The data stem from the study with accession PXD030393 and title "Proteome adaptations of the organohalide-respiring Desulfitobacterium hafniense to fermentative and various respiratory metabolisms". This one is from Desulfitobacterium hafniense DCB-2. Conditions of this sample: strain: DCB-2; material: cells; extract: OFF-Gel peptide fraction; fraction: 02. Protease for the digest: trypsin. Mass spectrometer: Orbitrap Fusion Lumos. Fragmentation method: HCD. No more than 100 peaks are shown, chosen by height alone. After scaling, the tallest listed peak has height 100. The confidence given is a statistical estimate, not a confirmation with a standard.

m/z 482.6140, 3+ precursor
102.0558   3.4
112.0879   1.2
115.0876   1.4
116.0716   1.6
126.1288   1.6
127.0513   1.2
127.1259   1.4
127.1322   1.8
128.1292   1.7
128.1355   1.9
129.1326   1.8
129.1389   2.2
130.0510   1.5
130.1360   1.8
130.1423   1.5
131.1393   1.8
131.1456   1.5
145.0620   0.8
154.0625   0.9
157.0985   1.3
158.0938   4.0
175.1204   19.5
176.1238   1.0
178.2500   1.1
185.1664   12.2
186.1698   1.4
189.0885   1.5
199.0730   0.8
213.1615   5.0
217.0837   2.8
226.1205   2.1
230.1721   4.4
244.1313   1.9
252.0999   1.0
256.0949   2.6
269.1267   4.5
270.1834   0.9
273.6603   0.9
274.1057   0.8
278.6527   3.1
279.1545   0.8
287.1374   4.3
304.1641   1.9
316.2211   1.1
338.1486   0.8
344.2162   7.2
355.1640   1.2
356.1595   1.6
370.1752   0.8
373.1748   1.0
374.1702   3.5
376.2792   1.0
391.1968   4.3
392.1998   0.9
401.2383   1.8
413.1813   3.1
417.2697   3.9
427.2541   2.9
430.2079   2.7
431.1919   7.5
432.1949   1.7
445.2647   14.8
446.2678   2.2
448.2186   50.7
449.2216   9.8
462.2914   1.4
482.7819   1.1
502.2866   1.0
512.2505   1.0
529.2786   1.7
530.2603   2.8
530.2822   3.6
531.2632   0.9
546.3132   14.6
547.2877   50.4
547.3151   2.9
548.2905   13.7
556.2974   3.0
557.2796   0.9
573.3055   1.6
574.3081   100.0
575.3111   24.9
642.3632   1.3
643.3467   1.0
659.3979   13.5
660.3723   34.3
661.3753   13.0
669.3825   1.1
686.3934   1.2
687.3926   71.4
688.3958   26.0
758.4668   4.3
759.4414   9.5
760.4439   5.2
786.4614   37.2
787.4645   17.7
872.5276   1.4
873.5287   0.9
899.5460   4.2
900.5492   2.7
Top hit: (tmt)-NTEIVIVGSER
Certainty: firm, 99%
Modifications: a TMT 6/10/11-plex tag on the N-terminus
Bonds covered: 10 of 10
Precursor neutral mass: 1444.820 Da
Annotation: 175.1204 = y1 | 304.1641 = y2 | 391.1968 = y3 | 448.2186 = y4 | 547.2877 = y5 | 660.3723 = y6 | 759.4414 = y7 | 872.5276 = y8 | 344.2162 = b1 | 445.2647 = b2 | 574.3081 = b3 | 687.3926 = b4 | 786.4614 = b5 | 899.5460 = b6 | 158.0938 = y1-NH3 | 287.1374 = y2-NH3 | 374.1702 = y3-NH3 | 430.2079 = y4-H2O | 431.1919 = y4-NH3 | 529.2786 = y5-H2O | 530.2603 = y5-NH3 | 642.3632 = y6-H2O | 643.3467 = y6-NH3 | 427.2541 = b2-H2O | 556.2974 = b3-H2O | 557.2796 = b3-NH3 | 669.3825 = b4-H2O | 316.2211 = a1 | 417.2697 = a2 | 546.3132 = a3 | 659.3979 = a4 | 758.4668 = a5 | 127.0513 = internal GS-H2O | 145.0620 = internal GS | 157.0985 = internal VG | 185.1664 = internal IV-CO | 189.0885 = internal SE-CO | 199.0730 = internal SE-H2O | 213.1615 = internal IV | 217.0837 = internal SE | 226.1205 = internal VGS-H2O | 244.1313 = internal VGS | 256.0949 = internal GSE-H2O | 270.1834 = internal IVG | 274.1057 = internal GSE | 373.1748 = internal VGSE | 102.0558 = imm(E) | 112.0879 = imm(R-NH3) | 230.1721 = whole tag | 126.1288 = reporter ion | 127.1259 = reporter ion | 127.1322 = reporter ion | 128.1292 = reporter ion | 128.1355 = reporter ion | 129.1326 = reporter ion | 129.1389 = reporter ion | 130.1360 = reporter ion | 130.1423 = reporter ion | 131.1393 = reporter ion | 131.1456 = reporter ion | 176.1238 = y1 iso1 | 186.1698 = internal IV-CO iso1 | 392.1998 = y3 iso1 | 432.1949 = y4-NH3 iso1 | 446.2678 = b2 iso1 | 449.2216 = y4 iso1 | 531.2632 = y5-NH3 iso1 | 547.3151 = a3 iso1 | 548.2905 = y5 iso1 | 575.3111 = b3 iso1 | 661.3753 = y6 iso1 | 688.3958 = b4 iso1 | 760.4439 = y7 iso1 | 787.4645 = b5 iso1 | 873.5287 = y8 iso1 | 900.5492 = b6 iso1